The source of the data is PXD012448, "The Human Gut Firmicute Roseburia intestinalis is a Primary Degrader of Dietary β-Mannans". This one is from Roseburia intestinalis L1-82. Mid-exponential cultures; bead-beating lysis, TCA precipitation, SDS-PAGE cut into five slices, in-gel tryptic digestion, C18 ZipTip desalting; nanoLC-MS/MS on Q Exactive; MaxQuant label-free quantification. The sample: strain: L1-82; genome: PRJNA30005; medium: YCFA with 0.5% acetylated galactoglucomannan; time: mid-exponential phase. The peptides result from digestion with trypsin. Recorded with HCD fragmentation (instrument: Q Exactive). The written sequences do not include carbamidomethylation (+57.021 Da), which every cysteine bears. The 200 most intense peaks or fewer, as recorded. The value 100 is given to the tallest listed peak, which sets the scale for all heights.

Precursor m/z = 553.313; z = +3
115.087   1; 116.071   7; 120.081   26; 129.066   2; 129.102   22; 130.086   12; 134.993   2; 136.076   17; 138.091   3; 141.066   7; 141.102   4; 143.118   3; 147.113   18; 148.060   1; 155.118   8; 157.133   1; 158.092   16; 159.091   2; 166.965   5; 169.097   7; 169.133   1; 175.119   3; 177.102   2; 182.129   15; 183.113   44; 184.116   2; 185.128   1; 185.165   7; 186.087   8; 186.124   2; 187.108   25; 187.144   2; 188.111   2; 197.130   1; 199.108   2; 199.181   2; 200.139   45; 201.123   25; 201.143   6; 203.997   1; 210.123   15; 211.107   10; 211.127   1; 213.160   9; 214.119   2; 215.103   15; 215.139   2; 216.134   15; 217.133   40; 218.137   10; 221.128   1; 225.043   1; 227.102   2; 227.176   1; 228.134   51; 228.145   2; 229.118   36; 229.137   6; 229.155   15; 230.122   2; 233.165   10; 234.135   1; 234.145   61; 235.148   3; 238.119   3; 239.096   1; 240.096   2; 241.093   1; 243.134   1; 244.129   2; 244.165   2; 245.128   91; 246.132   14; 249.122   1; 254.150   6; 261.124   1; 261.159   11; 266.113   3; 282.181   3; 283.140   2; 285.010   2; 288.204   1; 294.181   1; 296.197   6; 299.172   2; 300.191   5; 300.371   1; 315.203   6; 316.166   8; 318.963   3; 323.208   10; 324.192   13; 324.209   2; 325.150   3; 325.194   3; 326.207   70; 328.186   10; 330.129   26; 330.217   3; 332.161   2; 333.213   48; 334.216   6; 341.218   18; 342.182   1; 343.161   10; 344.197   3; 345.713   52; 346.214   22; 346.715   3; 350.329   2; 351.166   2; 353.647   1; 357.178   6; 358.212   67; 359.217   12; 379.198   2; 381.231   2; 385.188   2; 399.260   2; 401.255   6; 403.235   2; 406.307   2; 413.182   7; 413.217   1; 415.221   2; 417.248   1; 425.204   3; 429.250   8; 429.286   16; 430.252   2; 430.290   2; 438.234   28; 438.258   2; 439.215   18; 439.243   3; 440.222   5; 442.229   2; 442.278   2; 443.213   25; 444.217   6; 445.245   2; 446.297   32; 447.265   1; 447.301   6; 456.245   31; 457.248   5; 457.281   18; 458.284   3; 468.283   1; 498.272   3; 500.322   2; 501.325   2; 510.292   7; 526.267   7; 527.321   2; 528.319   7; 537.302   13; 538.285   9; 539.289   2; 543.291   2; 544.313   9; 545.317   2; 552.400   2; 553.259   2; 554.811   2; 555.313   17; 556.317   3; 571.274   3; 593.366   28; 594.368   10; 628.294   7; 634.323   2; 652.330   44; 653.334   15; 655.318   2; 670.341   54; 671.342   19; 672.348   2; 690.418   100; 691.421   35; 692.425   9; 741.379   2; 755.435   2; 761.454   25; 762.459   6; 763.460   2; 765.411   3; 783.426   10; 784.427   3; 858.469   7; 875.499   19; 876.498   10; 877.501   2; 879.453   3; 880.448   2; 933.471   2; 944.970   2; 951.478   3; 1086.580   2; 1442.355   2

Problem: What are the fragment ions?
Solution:
y1 +K 147.11
y2 +S 234.15
y3 +V 333.21
y4 +I 446.30
y5 +F 593.37
y6 +P 690.42
y6(2+) 345.71
y7 +A 761.45
y7(2+) 381.23
y8 +N 875.50
b2 +QV 228.13
b3 +I 341.22
b4 +D 456.25
b5 +V 555.31
b6 +D 670.34
b7 +L 783.43
y1-18 129.10
y1-17 130.09
y2-18 216.13
y3-18 315.20
y4-17(2+) 215.14
y8-17 858.47
y8-18(2+) 429.25
y10-17 1086.58
b2-18 210.12
b2-17 211.11
b3-18 323.21
b3-17 324.19
b4-18 438.23
b4-17 439.22
b5-18 537.30
b5-17 538.29
b6-18 652.33
b7-18 765.41
b8-18 879.45
b9-17 951.48
a2 200.14
a5 527.32
int(AP-28) 141.10
int(NA-28) 158.09
int(AP) 169.10
int(VI-28) 185.17
int(NA) 186.09
int(VS) 187.11
int(ID-28) 201.12
int(VI) 213.16
int(DV) 215.10
int(PF-28) 217.13
int(ID) 229.12
int(FI-28) 233.17
int(PF) 245.13
int(FI) 261.16
int(IVS-18) 282.18
int(NAP) 283.14
int(LNA) 299.17
int(IVS) 300.19
int(APF) 316.17
int(VID) 328.19
int(DVD) 330.13
int(DLN) 343.16
int(PFI) 358.21
int(VDLN) 442.23
int(IDVD) 443.21
int(PFIV) 457.28
int(PFIVS) 544.31
Imm-F 120.08
int(VS)+i 188.11
a2+i 201.14
b2-18+i 211.13
int(PF-28)+i 218.14
b2+i 229.14
int(ID)+i 230.12
y2+i 235.15
int(PF)+i 246.13
b3-18+i 324.21
b3-17+i 325.19
y3+i 334.22
y6(2+)+i 346.21
y6(2+)+2i 346.72
int(PFI)+i 359.22
b4-17+i 440.22
int(IDVD)+i 444.22
y4+i 447.30
b4+i 457.25
int(PFIV)+i 458.28
b5-17+i 539.29
int(PFIVS)+i 545.32
b5+i 556.32
y5+i 594.37
b6-18+i 653.33
b6+i 671.34
b6+2i 672.35
y6+i 691.42
y6+2i 692.43
y7+i 762.46
y7+2i 763.46
b7+i 784.43
y8+i 876.50
y8+2i 877.50

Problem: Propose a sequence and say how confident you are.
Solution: QVIDVDLNAPFIVSK
Estimated probability: 99%

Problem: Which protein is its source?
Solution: Gluconate 5-dehydrogenase (gno, C7G7L0), residues 114 to 128.

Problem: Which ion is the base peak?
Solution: At m/z 690.418 the ion is y6, which denotes the last 6 residues (PFIVSK), charge 1+.